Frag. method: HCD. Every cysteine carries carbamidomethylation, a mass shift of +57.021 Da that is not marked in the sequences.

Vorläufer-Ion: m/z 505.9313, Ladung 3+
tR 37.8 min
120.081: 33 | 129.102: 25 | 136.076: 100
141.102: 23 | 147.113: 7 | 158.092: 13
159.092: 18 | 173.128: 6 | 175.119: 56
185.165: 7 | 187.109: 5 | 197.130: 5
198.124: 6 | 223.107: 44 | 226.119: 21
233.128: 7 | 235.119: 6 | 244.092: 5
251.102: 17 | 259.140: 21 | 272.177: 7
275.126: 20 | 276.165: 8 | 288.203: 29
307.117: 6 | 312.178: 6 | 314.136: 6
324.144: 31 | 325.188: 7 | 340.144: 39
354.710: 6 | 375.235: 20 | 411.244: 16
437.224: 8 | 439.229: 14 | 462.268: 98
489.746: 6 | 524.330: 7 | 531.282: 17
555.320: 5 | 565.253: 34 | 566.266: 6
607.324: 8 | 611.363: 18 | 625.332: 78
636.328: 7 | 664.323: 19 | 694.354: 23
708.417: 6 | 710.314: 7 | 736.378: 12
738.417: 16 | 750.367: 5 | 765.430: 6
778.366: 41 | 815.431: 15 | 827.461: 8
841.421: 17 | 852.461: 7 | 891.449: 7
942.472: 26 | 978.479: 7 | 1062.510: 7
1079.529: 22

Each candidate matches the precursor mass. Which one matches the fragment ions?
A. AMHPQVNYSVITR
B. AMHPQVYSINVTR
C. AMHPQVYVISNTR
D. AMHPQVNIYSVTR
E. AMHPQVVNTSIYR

D: AMHPQVNIYSVTR. Count the b and y ions that match: 8 for A, 7 for B, 6 for C, 12 for D and 8 for E.

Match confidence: 99%
Peaks accounted for: 175.12 is y1 | 276.17 is y2 | 375.24 is y3 | 462.27 is y4 | 625.33 is y5 | 738.42 is y6 | 852.46 is y7 | 340.14 is b3 | 565.25 is b5 | 664.32 is b6 | 778.37 is b7 | 891.45 is b8 | 158.09 is y1-NH3 | 259.14 is y2-NH3 | 607.32 is y5-H2O | 437.22 is b8-H2O^2+ | 636.33 is a6 | 750.37 is a7 | 187.11 is int(SV) | 198.12 is int(PQ-CO) | 223.11 is int(YS-CO) | 226.12 is int(PQ) | 235.12 is int(HP) | 251.10 is int(YS) | 325.19 is int(PQV) | 439.23 is int(PQVN) | 136.08 is imm. Y